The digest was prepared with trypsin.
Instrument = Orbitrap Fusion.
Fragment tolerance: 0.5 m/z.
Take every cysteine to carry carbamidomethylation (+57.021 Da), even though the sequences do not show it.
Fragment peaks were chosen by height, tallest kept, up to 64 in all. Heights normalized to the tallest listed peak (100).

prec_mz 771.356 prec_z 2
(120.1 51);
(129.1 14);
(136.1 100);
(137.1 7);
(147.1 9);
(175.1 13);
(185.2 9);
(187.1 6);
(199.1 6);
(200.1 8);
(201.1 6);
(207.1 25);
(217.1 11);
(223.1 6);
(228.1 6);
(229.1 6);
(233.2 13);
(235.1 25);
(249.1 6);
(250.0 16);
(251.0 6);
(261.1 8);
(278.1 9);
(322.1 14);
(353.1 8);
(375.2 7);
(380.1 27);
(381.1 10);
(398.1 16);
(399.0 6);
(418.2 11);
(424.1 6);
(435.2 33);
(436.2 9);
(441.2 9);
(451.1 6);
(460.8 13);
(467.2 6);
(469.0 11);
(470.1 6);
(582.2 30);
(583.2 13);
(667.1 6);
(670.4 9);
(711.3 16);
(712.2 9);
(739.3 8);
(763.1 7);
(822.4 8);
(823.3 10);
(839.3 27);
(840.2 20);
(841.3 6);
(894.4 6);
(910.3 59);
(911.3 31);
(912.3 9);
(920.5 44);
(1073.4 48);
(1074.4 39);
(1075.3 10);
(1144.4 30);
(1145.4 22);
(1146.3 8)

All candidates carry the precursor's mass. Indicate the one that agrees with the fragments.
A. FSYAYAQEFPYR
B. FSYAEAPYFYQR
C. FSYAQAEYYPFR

FSYAYAQEFPYR, option A. Series b and y, matched ions: 11 for A, 6 for B and 8 for C.

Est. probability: 0.99
Ion assignments:
- imm. Y, 136.1
- y7+, 910.3
- y8+, 1073.4
- y8+ 13C, 1074.4
- y3+, 435.2
- y7+ 13C, 911.3
- y9+, 1144.4
- y4+, 582.2
- b3-H2O+, 380.1
- y6+, 839.3
- b2+, 235.1
- a2+, 207.1
- y9+ 13C, 1145.4
- y5+, 711.3
- b3+, 398.1
- y4+ 13C, 583.2
- y1+, 175.1
- y3-NH3+, 418.2
- b2-H2O+, 217.1
- b4+, 469.0
- b3-H2O+ 13C, 381.1
- a4+, 441.2
- y3+ 13C, 436.2
- y5+ 13C, 712.2
- y6-NH3+, 822.4
- b4-H2O+, 451.1
- b3+ 13C, 399.0